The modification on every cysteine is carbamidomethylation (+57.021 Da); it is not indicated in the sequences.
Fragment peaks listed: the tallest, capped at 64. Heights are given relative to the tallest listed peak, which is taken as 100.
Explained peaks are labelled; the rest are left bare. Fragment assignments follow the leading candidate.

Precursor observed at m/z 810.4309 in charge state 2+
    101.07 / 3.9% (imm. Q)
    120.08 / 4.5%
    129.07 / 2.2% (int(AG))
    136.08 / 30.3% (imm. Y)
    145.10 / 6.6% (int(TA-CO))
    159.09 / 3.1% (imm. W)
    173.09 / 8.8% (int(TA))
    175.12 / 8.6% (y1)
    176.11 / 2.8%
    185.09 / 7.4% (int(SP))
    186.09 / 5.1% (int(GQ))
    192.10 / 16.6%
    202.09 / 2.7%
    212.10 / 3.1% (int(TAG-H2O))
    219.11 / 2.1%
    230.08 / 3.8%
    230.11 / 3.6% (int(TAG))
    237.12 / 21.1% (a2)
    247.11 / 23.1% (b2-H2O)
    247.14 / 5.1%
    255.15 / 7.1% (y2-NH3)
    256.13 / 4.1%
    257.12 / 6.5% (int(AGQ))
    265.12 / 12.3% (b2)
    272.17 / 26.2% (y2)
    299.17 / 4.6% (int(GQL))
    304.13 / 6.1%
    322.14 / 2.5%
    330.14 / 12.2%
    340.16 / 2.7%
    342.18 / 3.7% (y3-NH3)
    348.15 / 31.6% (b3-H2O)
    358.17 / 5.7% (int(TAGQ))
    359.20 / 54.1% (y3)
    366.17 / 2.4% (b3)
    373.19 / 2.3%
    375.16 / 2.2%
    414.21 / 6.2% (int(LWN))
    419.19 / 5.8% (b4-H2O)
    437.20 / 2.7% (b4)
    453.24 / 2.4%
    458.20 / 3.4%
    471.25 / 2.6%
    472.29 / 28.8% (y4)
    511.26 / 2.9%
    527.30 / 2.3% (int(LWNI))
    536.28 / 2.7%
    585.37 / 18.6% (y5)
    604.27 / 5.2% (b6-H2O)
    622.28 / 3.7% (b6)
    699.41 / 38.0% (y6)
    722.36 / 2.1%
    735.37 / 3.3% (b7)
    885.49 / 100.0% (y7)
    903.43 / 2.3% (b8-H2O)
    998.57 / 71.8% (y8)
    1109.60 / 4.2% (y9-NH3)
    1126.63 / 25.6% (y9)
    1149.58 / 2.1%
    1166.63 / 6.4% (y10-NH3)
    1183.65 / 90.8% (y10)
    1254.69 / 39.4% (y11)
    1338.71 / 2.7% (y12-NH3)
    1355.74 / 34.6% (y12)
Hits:
* YTTAGQLWNIISPR, near certain, 99%
Modifications: none
Chemical formula: C74H114N20O21
Share of listed intensity explained: 90%
Bond coverage: 12 of 13
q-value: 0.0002
Order not fixed by the main ion series: Y1-T2

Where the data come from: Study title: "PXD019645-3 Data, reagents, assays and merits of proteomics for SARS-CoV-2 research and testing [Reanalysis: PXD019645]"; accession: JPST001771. Digestion of the proteins employed trypsin. Run on Orbitrap Fusion Lumos.